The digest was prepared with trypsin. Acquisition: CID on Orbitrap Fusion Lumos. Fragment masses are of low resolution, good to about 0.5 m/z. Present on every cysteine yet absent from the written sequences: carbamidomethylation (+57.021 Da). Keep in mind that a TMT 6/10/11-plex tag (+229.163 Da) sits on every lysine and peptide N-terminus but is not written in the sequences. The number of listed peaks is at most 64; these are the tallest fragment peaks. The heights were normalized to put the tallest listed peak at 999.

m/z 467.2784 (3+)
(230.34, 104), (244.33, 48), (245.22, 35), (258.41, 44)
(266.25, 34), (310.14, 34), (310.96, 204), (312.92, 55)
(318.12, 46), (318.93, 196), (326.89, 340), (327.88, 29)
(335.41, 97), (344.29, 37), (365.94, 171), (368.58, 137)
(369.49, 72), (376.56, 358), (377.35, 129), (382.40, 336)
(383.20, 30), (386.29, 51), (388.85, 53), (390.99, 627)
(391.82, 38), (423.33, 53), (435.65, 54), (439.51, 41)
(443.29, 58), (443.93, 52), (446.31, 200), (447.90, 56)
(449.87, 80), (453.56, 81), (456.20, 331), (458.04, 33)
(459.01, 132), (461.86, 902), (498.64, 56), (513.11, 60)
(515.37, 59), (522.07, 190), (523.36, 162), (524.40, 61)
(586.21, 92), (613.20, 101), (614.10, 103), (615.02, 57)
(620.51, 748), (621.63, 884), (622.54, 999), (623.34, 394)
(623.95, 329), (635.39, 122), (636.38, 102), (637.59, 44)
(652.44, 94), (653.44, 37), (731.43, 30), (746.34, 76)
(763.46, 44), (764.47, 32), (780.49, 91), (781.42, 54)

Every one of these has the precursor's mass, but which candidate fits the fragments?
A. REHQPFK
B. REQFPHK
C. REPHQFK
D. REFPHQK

A, that is, REHQPFK.

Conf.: 99%
Fragment matches:
mz,ion
310.96,y3++
326.89,b3++
376.56,y1
386.29,b1
390.99,b4++
439.51,b5++
515.37,b2
523.36,y2
524.40,y2 isotope
620.51,y3
635.39,b3-NH3
652.44,b3
653.44,b3 isotope
780.49,b4
781.42,b4 isotope